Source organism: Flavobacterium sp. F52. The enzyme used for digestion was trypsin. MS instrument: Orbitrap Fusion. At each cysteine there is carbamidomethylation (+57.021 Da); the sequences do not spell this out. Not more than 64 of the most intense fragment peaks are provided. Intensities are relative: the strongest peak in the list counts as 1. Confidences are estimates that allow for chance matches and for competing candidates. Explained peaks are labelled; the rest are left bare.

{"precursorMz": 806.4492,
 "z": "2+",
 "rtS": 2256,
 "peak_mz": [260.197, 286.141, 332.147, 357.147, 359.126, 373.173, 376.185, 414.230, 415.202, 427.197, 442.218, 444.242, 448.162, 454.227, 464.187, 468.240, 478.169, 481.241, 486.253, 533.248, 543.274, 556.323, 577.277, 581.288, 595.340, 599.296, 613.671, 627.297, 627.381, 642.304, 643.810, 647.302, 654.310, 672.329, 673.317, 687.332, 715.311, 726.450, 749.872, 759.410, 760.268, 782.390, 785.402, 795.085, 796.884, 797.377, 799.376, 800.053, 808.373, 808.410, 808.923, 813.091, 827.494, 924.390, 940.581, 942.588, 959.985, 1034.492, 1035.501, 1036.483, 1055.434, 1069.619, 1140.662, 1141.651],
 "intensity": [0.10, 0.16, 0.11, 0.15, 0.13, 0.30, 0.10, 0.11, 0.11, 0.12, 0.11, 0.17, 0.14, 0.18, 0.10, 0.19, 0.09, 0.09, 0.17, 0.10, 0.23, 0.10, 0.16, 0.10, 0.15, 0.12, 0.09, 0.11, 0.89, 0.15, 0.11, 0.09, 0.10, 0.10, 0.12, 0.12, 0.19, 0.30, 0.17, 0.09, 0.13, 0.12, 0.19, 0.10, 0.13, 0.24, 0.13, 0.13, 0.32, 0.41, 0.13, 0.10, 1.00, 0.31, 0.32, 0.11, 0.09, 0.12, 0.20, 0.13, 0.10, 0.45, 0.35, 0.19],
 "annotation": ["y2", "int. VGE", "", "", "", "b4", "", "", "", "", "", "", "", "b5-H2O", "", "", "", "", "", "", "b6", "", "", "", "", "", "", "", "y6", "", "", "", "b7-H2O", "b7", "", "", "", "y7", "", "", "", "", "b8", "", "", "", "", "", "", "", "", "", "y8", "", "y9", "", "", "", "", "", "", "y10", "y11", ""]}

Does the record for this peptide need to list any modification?
The answer is no.

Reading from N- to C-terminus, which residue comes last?
Lysine [K].

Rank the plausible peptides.
1. SVGEVAEITVPNGVLK | almost certain, 99%

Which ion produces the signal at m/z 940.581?
The ion observed at m/z 940.581 is y9. It represents the last 9 residues (ITVPNGVLK), charge 1+.

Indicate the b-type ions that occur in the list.
b4, b6, b7 and b8.